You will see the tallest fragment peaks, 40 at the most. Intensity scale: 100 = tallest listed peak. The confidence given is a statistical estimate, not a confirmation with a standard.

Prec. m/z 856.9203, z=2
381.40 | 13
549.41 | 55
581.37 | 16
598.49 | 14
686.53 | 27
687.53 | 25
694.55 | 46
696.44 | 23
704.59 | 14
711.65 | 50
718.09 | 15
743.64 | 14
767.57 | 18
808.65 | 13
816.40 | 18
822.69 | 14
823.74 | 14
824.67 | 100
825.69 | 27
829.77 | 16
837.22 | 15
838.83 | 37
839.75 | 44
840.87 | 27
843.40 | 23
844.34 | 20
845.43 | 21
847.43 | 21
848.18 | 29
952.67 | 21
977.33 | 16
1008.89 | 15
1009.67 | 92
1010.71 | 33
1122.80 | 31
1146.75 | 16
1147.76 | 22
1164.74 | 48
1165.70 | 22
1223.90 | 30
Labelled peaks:
ion	m/z
y3+ +SFK	381.40
y5+ +PA	549.41
y6+ +M(ox)	696.44
y7+ +A	767.57
y8+ +G	824.67
y9+ +Q	952.67
y10+ +G	1009.67
y11+ +L	1122.80
y12+ +T	1223.90
b6+	704.59
b11+	1164.74
b6-H2O+	686.53
b7-H2O+	743.64
b11-H2O+	1146.75
b11-NH3+	1147.76
prec-H2O++	848.18
y8+ 13C	825.69
y10+ 13C	1010.71
b11+ 13C	1165.70
Putative IDs:
1) IDNFTLGQGAM(ox)PASFK | 99%
Molecular formula: C76H117N19O24S | Theoretical neutral mass: 1711.8240 Da | Mass error: +1.2 ppm | Cleavages seen: 9 of 15 | Stretches of unproven order: I1-F4, P12-A13, S14-K16

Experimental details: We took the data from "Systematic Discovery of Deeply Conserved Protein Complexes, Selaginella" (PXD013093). Species sampled: Selaginella moellendorffii. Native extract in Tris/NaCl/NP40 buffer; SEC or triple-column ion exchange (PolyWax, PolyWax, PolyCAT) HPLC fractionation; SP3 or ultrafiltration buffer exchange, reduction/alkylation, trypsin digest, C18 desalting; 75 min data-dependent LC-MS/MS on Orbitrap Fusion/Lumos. Conditions of this sample: run type: fraction series; material: green tissue; extract: native protein extract, size exclusion chromatography; fraction: SEC fraction 06. Cleavage enzyme: trypsin. Tandem mass spectra were obtained on Orbitrap Fusion Lumos. Fragment m/z values are accurate only to about 0.5.